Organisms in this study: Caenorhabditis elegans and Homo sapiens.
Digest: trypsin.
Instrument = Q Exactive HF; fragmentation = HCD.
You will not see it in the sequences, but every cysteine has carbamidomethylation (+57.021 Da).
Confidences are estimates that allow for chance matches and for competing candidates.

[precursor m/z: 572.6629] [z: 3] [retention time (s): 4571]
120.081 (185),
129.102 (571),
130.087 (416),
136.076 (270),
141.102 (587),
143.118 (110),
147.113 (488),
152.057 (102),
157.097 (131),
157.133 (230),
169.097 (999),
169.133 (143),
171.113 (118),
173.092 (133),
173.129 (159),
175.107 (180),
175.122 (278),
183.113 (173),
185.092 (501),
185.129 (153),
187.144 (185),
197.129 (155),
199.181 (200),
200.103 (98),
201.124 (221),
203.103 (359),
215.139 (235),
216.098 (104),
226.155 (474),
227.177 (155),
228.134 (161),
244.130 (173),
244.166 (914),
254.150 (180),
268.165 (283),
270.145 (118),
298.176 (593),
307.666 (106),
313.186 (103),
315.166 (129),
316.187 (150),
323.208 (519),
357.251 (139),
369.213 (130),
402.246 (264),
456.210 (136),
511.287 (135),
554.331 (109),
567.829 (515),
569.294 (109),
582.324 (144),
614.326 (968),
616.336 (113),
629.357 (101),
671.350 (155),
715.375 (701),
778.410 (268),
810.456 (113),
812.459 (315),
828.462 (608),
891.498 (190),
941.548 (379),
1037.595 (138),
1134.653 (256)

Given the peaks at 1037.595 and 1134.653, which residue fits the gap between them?
The spacing comes out at 97.058. That corresponds to proline (P), residue mass 97.053.

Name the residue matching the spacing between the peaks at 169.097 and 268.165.
Spacing 99.068 -> valine (V), residue mass 99.068.

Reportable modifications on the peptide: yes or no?
No, none.

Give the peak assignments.
147.113 = y1 +K, 244.166 = y2 +P, 357.251 = y3 +I, 616.336 = y6 +SGD, 812.459 = y8 +PV, 1037.595 = y10 +PK, 1134.653 = y11 +P, 567.829 = y11^2, 169.097 = b2 +PA, 268.165 = b3 +V, 369.213 = b4 +T, 511.287 = b6 +AA, 582.324 = b7 +A, 129.102 = y1-H2O, 130.087 = y1-NH3, 226.155 = y2-H2O, 141.102 = a2, 554.331 = a7, 244.130 = int(TAA), 315.166 = int(TAAA), 323.208 = int(PPK), 456.210 = int(PVSGD), 569.294 = int(PVSGDI)

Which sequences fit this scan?
PAVTAAAPPKPVSGDIPK
Estimated confidence: 0.99

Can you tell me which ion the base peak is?
Ion b2 is the peak at m/z 169.097: the first 2 residues (PA), charge 1+.

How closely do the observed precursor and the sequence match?
The mass error is +3.0 ppm, as the calculated m/z is 572.6612.